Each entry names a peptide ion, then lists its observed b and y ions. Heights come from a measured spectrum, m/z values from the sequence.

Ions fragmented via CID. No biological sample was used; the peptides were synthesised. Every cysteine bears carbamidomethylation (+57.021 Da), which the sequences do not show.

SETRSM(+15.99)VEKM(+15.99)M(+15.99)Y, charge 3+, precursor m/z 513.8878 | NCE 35
182.081 6 y1+
217.082 18 b2+
237.619 1 b4++
281.135 1 b5++
302.627 1 y4++
318.130 1 b3+
329.117 2 y2+
354.653 5 b6++
367.148 1 y5++
404.187 7 b7++
416.683 5 y6++
468.708 7 b8++
474.231 5 b4+
476.152 3 y3+
490.200 4 y7++
533.716 3 y8++
561.263 2 b5+
604.247 9 y4+
606.273 4 b10++
611.767 4 y9++
662.291 100 y10++
679.791 22 b11++
708.298 4 b6+
726.812 2 y11++
733.290 9 y5+
807.367 1 b7+
832.358 5 y6+
936.409 1 b8+
1064.504 1 b9+
1066.425 1 y8+

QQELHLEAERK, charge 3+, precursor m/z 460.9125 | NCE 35
147.113 2 y1+
152.111 9 y2++
252.150 28 y4++
257.124 4 b2+
303.214 16 y2+
318.659 6 b5++
373.214 29 y6++
375.201 4 b6++
386.167 2 b3+
432.257 9 y3+
439.722 15 b7++
441.743 63 y7++
475.241 1 b8++
498.285 71 y8++
499.251 5 b4+
503.294 14 y4+
562.807 100 y9++
617.812 8 b10++
626.836 12 y10++
632.336 17 y5+
636.310 5 b5+
745.420 4 y6+

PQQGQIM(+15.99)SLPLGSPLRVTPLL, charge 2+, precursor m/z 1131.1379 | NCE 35
342.239 2 y3+
354.177 3 b3+
411.199 2 b4+
443.286 3 y4+
539.257 7 b5+
542.355 1 y5+
583.369 2 y11++
652.341 6 b6+
688.437 2 y13++
698.456 5 y6+
799.377 7 b7+
805.471 3 y15++
811.540 3 y7+
860.464 8 b16++
862.013 3 y16++
886.409 8 b8+
908.593 25 y8+
909.998 14 b17++
926.042 4 y17++
954.553 7 y18++
960.522 26 b18++
995.625 11 y9+
999.493 40 b9+
1009.049 7 b19++
1018.582 13 y19++
1052.646 23 y10+
1065.591 26 b20++
1082.612 4 y20++
1096.546 3 b10+
1165.730 2 y11+
1209.630 6 b11+
1262.783 100 y12+
1266.651 4 b12+
1353.683 6 b13+
1375.867 8 y13+
1450.736 2 b14+
1462.899 16 y14+
1563.820 3 b15+
1609.935 10 y15+
1719.921 1 b16+
1723.019 6 y16+
1818.990 2 b17+
1851.077 2 y17+
1908.099 4 y18+
1920.037 4 b18+

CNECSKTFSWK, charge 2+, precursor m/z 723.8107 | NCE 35
275.081 20 b2+
333.192 28 y2+
390.144 8 b6++
404.123 25 b3+
420.224 44 y3+
440.668 14 b7++
514.202 3 b8++
557.718 10 b9++
564.154 24 b4+
567.293 25 y4+
643.795 36 y10++
650.758 34 b10++
651.186 20 b5+
668.340 100 y5+
779.281 17 b6+
796.435 20 y6+
880.329 8 b7+
883.467 35 y7+
1027.397 15 b8+
1043.498 30 y8+
1114.429 23 b9+
1172.541 48 y9+
1286.583 1 y10+
1300.509 13 b10+

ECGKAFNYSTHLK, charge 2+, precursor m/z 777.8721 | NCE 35
260.197 8 y2+
290.081 7 b2+
347.102 5 b3+
347.155 5 b6++
397.256 11 y3+
404.176 2 b7++
475.197 7 b4+
498.303 15 y4+
505.259 1 y8++
529.224 16 b9++
540.777 3 y9++
546.234 9 b5+
585.336 31 y5+
604.825 11 y10++
633.336 58 y11++
648.277 25 b11++
693.302 19 b6+
704.819 75 b12++
713.351 75 y12++
748.399 33 y6+
807.345 7 b7+
862.442 47 y7+
970.409 7 b8+
1009.510 70 y8+
1057.441 3 b9+
1080.547 100 y9+
1158.488 4 b10+
1208.642 5 y10+
1265.664 15 y11+
1295.547 10 b11+
1408.631 5 b12+

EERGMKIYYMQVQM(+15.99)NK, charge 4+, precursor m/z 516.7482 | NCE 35
147.113 1 y1+
204.599 1 y3++
208.100 1 b3++
244.455 2 b6+++
259.092 2 b2+
261.156 3 y2+
268.628 5 y4++
302.131 1 b5++
318.163 13 y5++
336.504 1 b8+++
366.179 1 b6++
382.192 6 y6++
390.859 4 b9+++
408.191 13 y3+
415.194 2 b3+
422.721 2 b7++
434.539 13 b10+++
447.712 1 y7++
472.215 6 b4+
477.225 35 b11+++
487.912 10 y11+++
504.253 36 b8++
529.244 1 y8++
531.593 1 y12+++
536.250 50 y4+
550.600 1 y13+++
552.934 2 b13+++
585.784 33 b9++
601.946 7 b14+++
603.255 7 b5+
610.776 2 y9++
635.318 51 y5+
639.960 2 b15+++
645.648 5 y15+++
651.305 44 b10++
667.318 3 y10++
715.334 100 b11++
731.350 2 b6+
731.365 2 y11++
763.377 10 y6+
764.868 9 b12++
825.396 1 y13++
828.897 3 b13++
844.435 1 b7+
894.417 1 y7+
902.415 1 b14++
903.447 1 y14++
959.436 1 b15++
967.968 1 y15++
1007.498 1 b8+
1170.561 1 b9+

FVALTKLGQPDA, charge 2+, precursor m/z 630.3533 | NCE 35
205.082 3 y2+
247.144 18 b2+
302.135 79 y3+
318.181 22 b3+
330.708 1 b6++
387.250 3 b7++
415.224 2 y8++
430.193 11 y4+
431.265 15 b4+
471.766 3 y9++
479.790 1 b9++
487.215 6 y5+
507.285 11 y10++
528.316 7 b10++
532.313 19 b5+
556.819 9 y11++
585.830 39 b11++
600.299 23 y6+
660.408 12 b6+
728.394 26 y7+
773.492 12 b7+
829.441 46 y8+
830.513 31 b8+
942.525 18 y9+
958.572 100 b9+
1013.563 52 y10+
1055.625 1 b10+
1112.631 1 y11+
1170.652 1 b11+

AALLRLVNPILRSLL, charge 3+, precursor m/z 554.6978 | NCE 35
245.186 1 y2+
256.166 5 b3+
263.179 1 b5++
301.205 1 y5++
319.721 2 b6++
332.218 1 y3+
357.747 1 y6++
369.250 18 b4+
369.255 18 b7++
406.274 100 y7++
426.277 26 b8++
463.295 48 y8++
474.803 37 b9++
488.319 14 y4+
512.829 7 y9++
525.351 7 b5+
531.345 31 b10++
569.371 1 y10++
587.887 9 b11++
601.403 83 y5+
638.435 9 b6+
647.422 21 y11++
665.938 7 b12++
703.964 45 y12++
709.454 10 b13++
714.487 6 y6+
737.503 28 b7+
760.506 83 y13++
765.996 63 b14++
796.025 5 y14++
811.540 40 y7+
851.546 41 b8+
925.583 18 y8+
948.599 1 b9+
1024.651 1 y9+
1061.683 1 b10+

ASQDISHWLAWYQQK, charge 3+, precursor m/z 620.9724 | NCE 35
275.171 2 y2+
283.650 2 y4++
287.135 2 b3+
370.172 5 b7++
376.690 28 y5++
402.162 3 b4+
403.230 17 y3+
412.208 23 y6++
463.212 6 b8++
468.751 3 y7++
515.246 10 b5+
519.754 79 b9++
555.272 85 b10++
561.790 6 y8++
566.293 63 y4+
602.278 5 b6+
630.320 5 y9++
648.312 48 b11++
673.836 28 y10++
729.844 32 b12++
730.378 32 y11++
739.337 5 b7+
752.373 81 y5+
787.891 35 y12++
793.873 14 b13++
823.410 100 y6+
851.920 31 y13++
857.902 21 b14++
895.436 6 y14++
925.416 11 b8+
936.494 4 y7+
1038.500 15 b9+
1109.537 32 b10+
1122.573 1 y8+
1295.617 4 b11+
1458.680 1 b12+
1459.748 1 y11+

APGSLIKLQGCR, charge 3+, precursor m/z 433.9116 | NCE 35
169.097 4 b2+
175.119 1 y1+
226.119 1 b3+
260.618 1 y4++
313.151 2 b4+
317.160 2 y5++
334.211 1 b7++
381.208 4 y6++
390.753 1 b8++
392.171 2 y3+
426.235 2 b5+
437.750 1 y7++
454.782 1 b9++
483.293 1 b10++
494.292 14 y8++
520.230 2 y4+
537.808 8 y9++
539.319 1 b6+
563.308 1 b11++
566.319 100 y10++
614.845 13 y11++
633.314 3 y5+
667.414 1 b7+
761.409 1 y6+
780.498 1 b8+
874.493 1 y7+

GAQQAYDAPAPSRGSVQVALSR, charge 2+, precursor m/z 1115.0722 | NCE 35
375.235 1 y3+
385.183 1 b4+
446.272 1 y4+
456.220 1 b5+
545.341 1 y5+
580.331 1 y11++
619.283 1 b6+
628.857 1 y12++
657.315 1 b13++
664.376 1 y13++
673.399 1 y6+
685.826 1 b14++
712.902 3 y14++
729.342 1 b15++
734.310 1 b7+
748.421 100 y15++
772.468 1 y7+
778.876 1 b16++
805.348 1 b8+
805.934 1 y16++
842.906 1 b17++
859.500 1 y8+
887.466 1 y17++
892.440 1 b18++
902.400 1 b9+
916.521 5 y9+
922.984 1 y18++
927.958 1 b19++
973.437 1 b10+
984.500 1 b20++
987.014 1 y19++
1028.016 1 b21++
1070.490 1 b11+
1072.622 1 y10+
1086.561 1 y21++
1159.654 1 y11+
1256.707 1 y12+
1313.623 1 b13+
1327.744 1 y13+
1370.645 1 b14+
1424.797 1 y14+
1457.677 1 b15+
1495.834 2 y15+
1556.745 1 b16+
1610.861 1 y16+
1684.804 1 b17+
1773.924 1 y17+
1783.872 1 b18+
1854.909 1 b19+
1967.993 1 b20+

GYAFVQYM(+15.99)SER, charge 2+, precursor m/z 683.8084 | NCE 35
221.092 7 b2+
292.129 17 b3+
304.162 4 y2+
391.194 22 y3+
415.179 1 y6++
439.198 18 b4+
464.713 5 y7++
538.229 80 y4+
538.247 80 y8++
538.266 80 b5+
573.766 29 y9++
655.298 1 y10++
666.325 31 b6+
701.292 51 y5+
829.351 100 y6+
829.388 100 b7+
928.419 58 y7+
976.423 15 b8+
1063.455 5 b9+
1075.488 30 y8+
1146.525 9 y9+
1192.498 5 b10+

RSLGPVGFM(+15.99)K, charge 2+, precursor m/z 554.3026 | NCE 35
244.140 9 b2+
256.153 1 b5++
294.148 27 y2+
299.157 1 y5++
334.198 4 b7++
357.224 12 b3+
376.194 3 y7++
407.732 23 b8++
414.246 16 b4+
441.217 18 y3+
476.252 6 y9++
481.250 17 b9++
498.238 59 y4+
511.299 15 b5+
597.307 4 y5+
610.367 80 b6+
667.389 33 b7+
694.359 12 y6+
751.381 17 y7+
814.457 100 b8+
864.465 9 y8+
951.497 16 y9+
961.492 63 b9+